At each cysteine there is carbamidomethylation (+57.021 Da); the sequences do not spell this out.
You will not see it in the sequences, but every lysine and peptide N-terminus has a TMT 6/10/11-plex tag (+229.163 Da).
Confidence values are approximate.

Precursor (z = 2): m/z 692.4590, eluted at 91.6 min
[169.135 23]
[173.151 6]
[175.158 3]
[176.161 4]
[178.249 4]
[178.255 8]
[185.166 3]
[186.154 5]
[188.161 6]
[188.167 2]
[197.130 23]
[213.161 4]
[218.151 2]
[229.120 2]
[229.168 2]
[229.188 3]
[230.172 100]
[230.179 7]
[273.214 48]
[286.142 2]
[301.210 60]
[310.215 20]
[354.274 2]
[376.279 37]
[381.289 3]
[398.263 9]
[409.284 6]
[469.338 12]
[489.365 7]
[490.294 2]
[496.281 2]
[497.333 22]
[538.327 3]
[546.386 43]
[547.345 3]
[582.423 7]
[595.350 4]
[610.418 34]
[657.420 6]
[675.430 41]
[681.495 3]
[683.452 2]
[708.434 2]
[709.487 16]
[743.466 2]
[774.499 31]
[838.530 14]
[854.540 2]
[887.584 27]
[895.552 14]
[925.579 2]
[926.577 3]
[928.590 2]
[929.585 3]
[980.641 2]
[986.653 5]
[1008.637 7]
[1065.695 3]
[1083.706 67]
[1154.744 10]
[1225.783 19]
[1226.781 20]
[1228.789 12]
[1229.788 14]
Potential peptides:
1) APVLVEGIK (0.99)
Monoisotopic mass: 1382.8903 Da; Precursor error: +9.5 ppm; Intensity explained: 82%; Bonds covered: 8 of 8; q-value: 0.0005; Species: Desulfitobacterium hafniense; Residues whose order the peaks leave open: none
Peaks accounted for:
376.279 y1
489.365 y2
546.386 y3
675.430 y4
774.499 y5
887.584 y6
986.653 y7
1083.706 y8
301.210 b1
398.263 b2
497.333 b3
610.418 b4
709.487 b5
838.530 b6
895.552 b7
1008.637 b8
657.420 y4-H2O
1065.695 y8-H2O
273.214 a1
469.338 a3
582.423 a4
681.495 a5
980.641 a8
683.452 prec-H2O^2
169.135 int(PV-CO)
185.166 int(VL-CO)
197.130 int(PV)
213.161 int(VL)
229.120 int(VE)
286.142 int(VEG)
310.215 int(PVL)
409.284 int(PVLV)
538.327 int(PVLVE)
595.350 int(PVLVEG)
230.172 tag ion

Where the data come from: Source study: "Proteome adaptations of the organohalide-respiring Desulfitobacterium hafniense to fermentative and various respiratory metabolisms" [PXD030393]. The sample material stems from Desulfitobacterium hafniense DCB-2. Sample conditions: strain: DCB-2; material: cells; extract: OFF-Gel peptide fraction; fraction: 06. Peptides were generated by digestion with trypsin. The peptide ions were fragmented by HCD; the mass spectrometer was Orbitrap Fusion Lumos.